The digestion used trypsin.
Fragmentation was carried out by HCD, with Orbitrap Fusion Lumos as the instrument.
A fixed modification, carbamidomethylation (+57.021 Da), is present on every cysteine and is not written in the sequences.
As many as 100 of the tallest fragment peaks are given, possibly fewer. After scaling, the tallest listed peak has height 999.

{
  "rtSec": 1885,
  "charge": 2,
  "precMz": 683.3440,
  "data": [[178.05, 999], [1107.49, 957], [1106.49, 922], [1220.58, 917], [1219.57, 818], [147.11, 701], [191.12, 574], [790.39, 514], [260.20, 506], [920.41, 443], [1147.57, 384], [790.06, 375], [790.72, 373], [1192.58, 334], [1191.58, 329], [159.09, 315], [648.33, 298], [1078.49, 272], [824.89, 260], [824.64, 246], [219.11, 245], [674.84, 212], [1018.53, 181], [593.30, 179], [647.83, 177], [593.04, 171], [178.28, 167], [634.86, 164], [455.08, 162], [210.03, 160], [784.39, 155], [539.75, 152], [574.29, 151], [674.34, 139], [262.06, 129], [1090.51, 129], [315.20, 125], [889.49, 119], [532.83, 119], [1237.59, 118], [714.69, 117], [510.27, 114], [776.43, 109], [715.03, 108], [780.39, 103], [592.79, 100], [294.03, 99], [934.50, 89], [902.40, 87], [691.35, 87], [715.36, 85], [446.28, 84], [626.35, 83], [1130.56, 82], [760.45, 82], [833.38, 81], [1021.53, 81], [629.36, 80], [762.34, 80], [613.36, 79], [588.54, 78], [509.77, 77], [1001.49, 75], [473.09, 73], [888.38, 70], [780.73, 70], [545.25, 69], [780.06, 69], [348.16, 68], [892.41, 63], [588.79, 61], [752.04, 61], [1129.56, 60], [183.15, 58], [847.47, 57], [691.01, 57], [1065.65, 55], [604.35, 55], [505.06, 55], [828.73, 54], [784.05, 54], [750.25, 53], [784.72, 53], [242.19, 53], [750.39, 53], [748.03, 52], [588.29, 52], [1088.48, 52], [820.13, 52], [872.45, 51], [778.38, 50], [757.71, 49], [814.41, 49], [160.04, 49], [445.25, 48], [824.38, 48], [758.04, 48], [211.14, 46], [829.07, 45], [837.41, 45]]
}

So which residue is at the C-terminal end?
Residue: lysine (K).

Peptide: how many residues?
Peptide length = 11 residues.

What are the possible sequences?
AFEEERASWLK, 0.99

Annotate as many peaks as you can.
{"1107.49": "b9 isotope", "1106.49": "b9", "1220.58": "b10 isotope", "1219.57": "b10", "147.11": "y1", "191.12": "a2", "260.20": "y2", "920.41": "b8", "1147.57": "y9", "1192.58": "a10 isotope", "1191.58": "a10", "159.09": "immonium W", "1078.49": "a9", "219.11": "b2", "674.84": "precursor-H2O++ isotope", "1018.53": "y8", "647.83": "y10++", "574.29": "y9++", "674.34": "precursor-H2O++", "889.49": "y7", "902.40": "b8-H2O", "446.28": "y3", "1130.56": "y9-NH3", "760.45": "y6", "833.38": "b7", "762.34": "b6", "509.77": "y8++", "348.16": "b3", "892.41": "a8", "1129.56": "y9-H2O", "604.35": "y5", "242.19": "y2-H2O", "1088.48": "b9-H2O", "445.25": "y7++"}

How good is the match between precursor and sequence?
The error is +0.7 ppm, given a calculated m/z of 683.3435.

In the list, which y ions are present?
y1, y2, y3, y5, y6, y7, y8, y9 and y10.